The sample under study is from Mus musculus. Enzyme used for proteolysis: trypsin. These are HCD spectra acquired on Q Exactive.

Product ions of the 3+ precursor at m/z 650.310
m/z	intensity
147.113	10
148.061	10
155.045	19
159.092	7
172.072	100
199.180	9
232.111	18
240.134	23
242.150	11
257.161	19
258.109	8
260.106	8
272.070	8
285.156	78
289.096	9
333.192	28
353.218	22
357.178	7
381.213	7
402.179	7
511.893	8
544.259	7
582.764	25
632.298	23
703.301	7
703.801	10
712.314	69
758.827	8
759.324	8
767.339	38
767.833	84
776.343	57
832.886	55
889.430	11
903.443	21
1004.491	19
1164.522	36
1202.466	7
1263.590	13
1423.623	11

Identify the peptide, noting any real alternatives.
GNLLQC[Carbamidomethyl]VC[Carbamidomethyl]TGNGRGEWK (prob. 99%)

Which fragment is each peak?
y1 at 147.113 | b2-NH3 at 155.045 | imm(W) at 159.092 | b2 at 172.072 | int. C[Carbamidomethyl]V-CO at 232.111 | int. LQ at 242.150 | a3 at 257.161 | int. C[Carbamidomethyl]V at 260.106 | b3 at 285.156 | int. QC[Carbamidomethyl] at 289.096 | y2 at 333.192 | b4-NH3 at 381.213 | int. LQC[Carbamidomethyl] at 402.179 | y10^2+ at 582.764 | y11^2+ at 632.298 | y12-NH3^2+ at 703.801 | y12^2+ at 712.314 | y13-H2O^2+ at 767.339 | y13-NH3^2+ at 767.833 | y13^2+ at 776.343 | y14^2+ at 832.886 | y15^2+ at 889.430 | y8 at 903.443 | y9 at 1004.491 | y10 at 1164.522 | y11 at 1263.590 | y12 at 1423.623

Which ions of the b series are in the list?
b2 and b3.

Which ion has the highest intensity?
m/z 172.072 corresponds to b2, i.e. the first 2 residues (GN), charge 1+.